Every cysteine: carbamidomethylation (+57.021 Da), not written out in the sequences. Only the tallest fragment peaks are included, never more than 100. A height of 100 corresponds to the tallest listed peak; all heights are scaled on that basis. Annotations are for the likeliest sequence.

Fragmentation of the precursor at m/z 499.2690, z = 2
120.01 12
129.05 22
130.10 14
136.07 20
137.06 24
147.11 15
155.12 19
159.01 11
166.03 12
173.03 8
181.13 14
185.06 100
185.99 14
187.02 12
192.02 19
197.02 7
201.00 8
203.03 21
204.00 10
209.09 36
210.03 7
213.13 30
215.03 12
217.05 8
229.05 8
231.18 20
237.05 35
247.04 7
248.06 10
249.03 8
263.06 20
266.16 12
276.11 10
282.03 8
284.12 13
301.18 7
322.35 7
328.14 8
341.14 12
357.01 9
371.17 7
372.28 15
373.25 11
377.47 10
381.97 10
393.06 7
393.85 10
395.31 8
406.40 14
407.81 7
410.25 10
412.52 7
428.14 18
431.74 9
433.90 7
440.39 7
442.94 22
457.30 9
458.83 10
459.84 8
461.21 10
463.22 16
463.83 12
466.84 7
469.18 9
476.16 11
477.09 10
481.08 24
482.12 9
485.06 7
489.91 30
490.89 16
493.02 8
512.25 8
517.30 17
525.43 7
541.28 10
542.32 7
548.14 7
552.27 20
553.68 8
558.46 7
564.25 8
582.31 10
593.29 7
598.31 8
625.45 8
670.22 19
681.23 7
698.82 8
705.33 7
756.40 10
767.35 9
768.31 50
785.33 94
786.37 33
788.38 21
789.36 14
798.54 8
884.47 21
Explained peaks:
y1 147.11
y3 341.14
y4 428.14
y5 541.28
y6 670.22
y7 785.33
y8 884.47
b2 213.13
b3 328.14
b4 457.30
y1-18 129.05
y7-17 768.31
b5-18 552.27
a2 185.06
y7 M+1 786.37
Interpretation: LVDELSHGK
Confidence: 0.99
PTMs: none
Molecular formula: C43H72N12O15
Precursor error: -0.6 ppm
Share of listed intensity explained: 32%
Bond coverage: 7 of 8
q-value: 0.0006
Taxon: Saccharomyces cerevisiae
Order not fixed by the main ion series: H7-G8

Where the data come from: Sample: Saccharomyces cerevisiae. Sample details: material: chromatin fraction. Protease for the digest: trypsin. Instrument: Orbitrap Fusion, HCD. Expect fragment mass errors of up to 0.5 m/z.